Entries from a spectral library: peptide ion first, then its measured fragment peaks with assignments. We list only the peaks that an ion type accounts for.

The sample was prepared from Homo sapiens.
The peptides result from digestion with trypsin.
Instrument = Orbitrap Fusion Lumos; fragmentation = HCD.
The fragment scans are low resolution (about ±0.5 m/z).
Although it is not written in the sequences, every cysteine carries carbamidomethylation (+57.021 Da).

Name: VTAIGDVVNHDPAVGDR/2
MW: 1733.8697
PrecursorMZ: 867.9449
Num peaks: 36
157.14 8 y1-H2O+
173.11 6 a2+
175.10 17 y1+
183.04 16 b2-H2O+
201.19 7 b2+
244.25 6 a3+
254.17 40 b3-H2O+
272.09 14 b3+
347.25 13 y3+
357.25 17 a4+
385.23 7 b4+
539.27 7 b6-H2O+
557.40 10 b6+
614.40 100 y6+
615.32 33 y6+ isotope
638.41 5 b7-H2O+
656.43 9 b7+
675.97 11 y13++
729.40 17 y7+
730.53 6 y7+ isotope
732.56 9 y14++
737.45 7 b8-H2O+
768.13 10 y15++
963.57 6 y9-NH3+
980.51 27 y9+
981.54 12 y9+ isotope
1079.59 23 y10+
1080.59 10 y10+ isotope
1121.63 19 b11+
1122.55 8 b11+ isotope
1178.65 13 y11+
1179.69 6 y11+ isotope
1293.66 10 y12+
1333.65 6 y13-NH3+
1350.71 35 y13+
1351.69 19 y13+ isotope
Conf.: 99%

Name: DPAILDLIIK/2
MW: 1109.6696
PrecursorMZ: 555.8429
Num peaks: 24
129.20 5 y1-H2O+
147.08 11 y1+
185.07 56 a2+
195.05 5 b2-H2O+
213.16 65 b2+
256.06 7 a3+
260.22 14 y2+
266.13 8 b3-H2O+
284.15 100 b3+
369.31 5 a4+
373.31 8 y3+
397.20 13 b4+
486.42 21 y4+
498.62 23 y9++
510.25 13 b5+
601.38 22 y5+
602.55 6 y5+ isotope
714.49 92 y6+
715.51 32 y6+ isotope
738.35 6 b7+
827.59 49 y7+
828.55 17 y7+ isotope
898.65 38 y8+
899.63 26 y8+ isotope
Conf.: 99%

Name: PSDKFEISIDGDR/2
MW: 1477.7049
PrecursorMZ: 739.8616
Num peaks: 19
157.12 23 a2+ or y1-H2O+
175.18 86 y1+
185.21 32 b2+
300.18 29 b3+
347.23 58 y3+
428.26 25 b4+
557.29 23 b5-H2O+ or y5-H2O+
575.27 32 y5+ or b5+
590.44 21 y10++
662.38 66 y6+
691.37 18 y12++
704.39 24 b6+
775.41 46 y7+
904.50 71 y8+
905.51 31 y8+ isotope
1051.56 100 y9+
1052.57 46 y9+ isotope
1304.69 26 b12+
1305.63 21 b12+ isotope
Conf.: 99%